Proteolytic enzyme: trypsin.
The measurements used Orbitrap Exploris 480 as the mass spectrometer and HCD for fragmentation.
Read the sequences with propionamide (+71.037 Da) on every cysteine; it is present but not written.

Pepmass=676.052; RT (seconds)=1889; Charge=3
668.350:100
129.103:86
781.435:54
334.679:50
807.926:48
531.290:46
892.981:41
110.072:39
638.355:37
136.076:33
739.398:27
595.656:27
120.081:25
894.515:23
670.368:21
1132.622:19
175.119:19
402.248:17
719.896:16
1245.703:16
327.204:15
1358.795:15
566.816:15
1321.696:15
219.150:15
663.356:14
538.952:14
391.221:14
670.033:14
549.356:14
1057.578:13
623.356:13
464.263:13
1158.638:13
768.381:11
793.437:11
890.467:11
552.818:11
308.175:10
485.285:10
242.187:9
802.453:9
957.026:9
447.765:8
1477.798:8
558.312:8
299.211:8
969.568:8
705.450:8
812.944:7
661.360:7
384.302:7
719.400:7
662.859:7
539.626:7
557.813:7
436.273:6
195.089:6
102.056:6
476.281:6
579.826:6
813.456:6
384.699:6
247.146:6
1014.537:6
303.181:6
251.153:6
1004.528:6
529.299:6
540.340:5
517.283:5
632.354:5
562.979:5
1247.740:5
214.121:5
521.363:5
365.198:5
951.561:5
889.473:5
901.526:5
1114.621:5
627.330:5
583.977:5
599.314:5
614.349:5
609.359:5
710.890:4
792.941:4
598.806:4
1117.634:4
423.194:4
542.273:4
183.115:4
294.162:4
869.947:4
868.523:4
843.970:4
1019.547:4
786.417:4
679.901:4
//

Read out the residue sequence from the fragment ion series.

Precursor at m/z 676.052 and 3+, hence neutral mass 2025.134 Da.

y fragments, read from the C-terminus, starting with one water and one proton (19.018):
y1 175.119: +156.101 = R
y2 303.181: +128.062 = Q
y3 402.248: +99.067 = V
y4 531.290: +129.042 = E
y5 668.350: +137.060 = H
y6 781.435: +113.085 = L/I
y7 894.515: +113.080 = L/I
y8 1057.578: +163.063 = Y
y9 1158.638: +101.060 = T
y10 1321.696: +163.058 = Y
y? 1477.798: +156.102 = a mass that would fit R, or G + V
From: last y ion; to: whole peptide (MH+); difference: 548.34 = a gap that this step does not resolve

b ions in order from the N-terminus, measured from a proton (1.007):
b2 242.187: +241.180 = a mass that would fit K + L/I
b3 299.211: +57.024 = G
b5 549.356: +250.145 = a mass that would fit H + L/I
b? 705.450: +156.094 = a mass that would fit R, or G + V
b? 868.523: +163.073 = Y
b? 969.568: +101.045 = T
b? 1132.622: +163.054 = Y
b? 1245.703: +113.081 = L/I
b? 1358.795: +113.092 = L/I

That gives (241.180 Da)G(250.145 Da)(156.094 Da)YTYLLHEVQR; these steps do not settle the rest. L stands for leucine or isoleucine, which have the same mass.

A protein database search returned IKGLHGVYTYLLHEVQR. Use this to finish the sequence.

241.180 Da is IK, whose residues add up to 241.179.
250.145 Da is LH, whose residues add up to 250.143.
156.094 Da is GV, whose residues add up to 156.090.
The whole peptide comes to 2025.116 Da, against 2025.134 measured.

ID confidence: 99%
Explained peaks: 102.06 (imm(E)), 110.07 (imm(H)), 136.08 (imm(Y)), 175.12 (y1+), 195.09 (internal-HG), 242.19 (b2+), 251.15 (internal-LH), 299.21 (b3+), 303.18 (y2+), 308.18 (internal-GLH), 334.68 (y5++), 365.20 (internal-GLHG), 391.22 (y6++), 402.25 (y3+), 447.77 (y7++), 476.28 (b9-H2O++), 485.29 (b9++), 521.36 (a5+), 529.30 (y8++), 531.29 (y4+), 549.36 (b5+), 557.81 (b10-H2O++), 558.31 (b10-NH3++), 566.82 (b10++), 579.83 (y9++), 595.66 (y15+++), 614.35 (b11-H2O++), 623.36 (b11++), 638.36 (y16+++), 661.36 (y10++), 668.35 (y5+), 670.37 (prec-NH3+++), 679.90 (b12++), 705.45 (b7+), 710.89 (y11++), 739.40 (y12++), 781.44 (y6+), 807.93 (y13++), 812.94 (b14++), 868.52 (b8+), 892.98 (y15++), 894.52 (y7+), 951.56 (b9-H2O+), 957.03 (y16++), 969.57 (b9+), 1057.58 (y8+), 1114.62 (b10-H2O+), 1132.62 (b10+), 1158.64 (y9+), 1245.70 (b11+), 1321.70 (y10+), 1358.80 (b12+), 1477.80 (y12+)